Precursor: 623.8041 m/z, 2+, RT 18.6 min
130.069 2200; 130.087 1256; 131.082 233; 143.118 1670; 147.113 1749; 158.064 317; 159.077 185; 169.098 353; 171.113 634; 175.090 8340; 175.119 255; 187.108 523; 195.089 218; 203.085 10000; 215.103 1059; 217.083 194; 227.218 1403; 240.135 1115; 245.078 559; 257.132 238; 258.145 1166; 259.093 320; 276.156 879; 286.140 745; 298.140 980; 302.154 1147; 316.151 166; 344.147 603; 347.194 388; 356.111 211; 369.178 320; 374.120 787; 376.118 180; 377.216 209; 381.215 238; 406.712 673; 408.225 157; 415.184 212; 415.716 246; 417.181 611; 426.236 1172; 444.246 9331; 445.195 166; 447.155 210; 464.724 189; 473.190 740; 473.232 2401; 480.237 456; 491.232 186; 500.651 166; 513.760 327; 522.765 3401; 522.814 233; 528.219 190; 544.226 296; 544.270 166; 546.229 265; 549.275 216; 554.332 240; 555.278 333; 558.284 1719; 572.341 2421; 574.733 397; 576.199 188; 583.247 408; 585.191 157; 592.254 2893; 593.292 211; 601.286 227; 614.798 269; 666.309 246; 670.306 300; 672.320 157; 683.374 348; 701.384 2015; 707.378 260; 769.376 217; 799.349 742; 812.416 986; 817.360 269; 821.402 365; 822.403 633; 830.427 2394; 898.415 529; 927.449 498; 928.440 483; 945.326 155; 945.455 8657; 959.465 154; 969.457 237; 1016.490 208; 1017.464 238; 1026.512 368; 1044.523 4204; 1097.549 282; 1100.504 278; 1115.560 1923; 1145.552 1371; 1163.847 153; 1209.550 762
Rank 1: MAVDEEKPAEK, probability 0.99
Modified residues: none
Calculated monoisotopic mass: 1245.5911 Da
Precursor error: +2.0 ppm
Explained intensity: 79%
Backbone bonds with an ion: 10 of 10
Taxon: Danio rerio
Peak annotations:
* 147.113 = y1 +K
* 276.156 = y2 +E
* 347.194 = y3 +A
* 444.246 = y4 +P
* 572.341 = y5 +K
* 701.384 = y6 +E
* 830.427 = y7 +E
* 415.716 = y7++
* 945.455 = y8 +D
* 473.232 = y8++
* 1044.523 = y9 +V
* 522.765 = y9++
* 1115.560 = y10 +A
* 558.284 = y10++
* 203.085 = b2 +MA
* 302.154 = b3 +V
* 417.181 = b4 +D
* 546.229 = b5 +E
* 1100.504 = b10
* 130.087 = y1-NH3
* 258.145 = y2-H2O
* 426.236 = y4-H2O
* 554.332 = y5-H2O
* 683.374 = y6-H2O
* 812.416 = y7-H2O
* 406.712 = y7-H2O++
* 927.449 = y8-H2O
* 1026.512 = y9-H2O
* 513.760 = y9-H2O++
* 1097.549 = y10-H2O
* 549.275 = y10-H2O++
* 528.219 = b5-H2O
* 175.090 = a2
* 614.798 = p-H2O++
* 143.118 = internal AV-CO
* 169.098 = internal PA
* 171.113 = internal AV
* 187.108 = internal VD-CO
* 215.103 = internal VD
* 217.083 = internal DE-CO
* 245.078 = internal DE
* 259.093 = internal EE
* 286.140 = internal AVD
* 298.140 = internal PAE
* 344.147 = internal VDE
* 356.111 = internal DEE-H2O
* 374.120 = internal DEE
* 415.184 = internal AVDE
* 473.190 = internal VDEE

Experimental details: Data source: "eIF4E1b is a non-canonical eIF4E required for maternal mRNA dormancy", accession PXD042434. The sample derives from Danio rerio. Digestion protease: trypsin. Precursor fragmentation: HCD.